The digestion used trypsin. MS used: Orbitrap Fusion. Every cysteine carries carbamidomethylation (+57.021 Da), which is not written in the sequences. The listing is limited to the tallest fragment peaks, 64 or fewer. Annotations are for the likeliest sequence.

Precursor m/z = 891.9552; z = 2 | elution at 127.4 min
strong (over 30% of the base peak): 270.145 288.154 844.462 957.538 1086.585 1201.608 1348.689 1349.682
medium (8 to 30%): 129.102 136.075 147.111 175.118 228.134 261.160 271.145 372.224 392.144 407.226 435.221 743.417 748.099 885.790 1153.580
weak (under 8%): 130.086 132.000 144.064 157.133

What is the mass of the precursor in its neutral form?
1781.896 Da, calculated as (m/z − 1.00728) × 2.

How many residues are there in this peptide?
The peptide is 15 residues long.

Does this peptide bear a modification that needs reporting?
No modification to report.

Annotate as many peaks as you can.
129.102 (y1-H2O) | 130.086 (y1-NH3) | 147.111 (y1) | 261.160 (int. LF) | 270.145 (b3-H2O) | 288.154 (b3) | 372.224 (y3) | 392.144 (int. FDE) | 407.226 (a4) | 435.221 (b4) | 743.417 (y6) | 844.462 (y7) | 957.538 (y8) | 1086.585 (y9) | 1201.608 (y10) | 1348.689 (y11) | 1349.682 (y11 M+1)

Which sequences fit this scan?
1. SSLFFDEITTNRPQK (almost certain, 99%)

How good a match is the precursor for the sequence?
By calculation the m/z is 891.9547, which means an error of +0.6 ppm.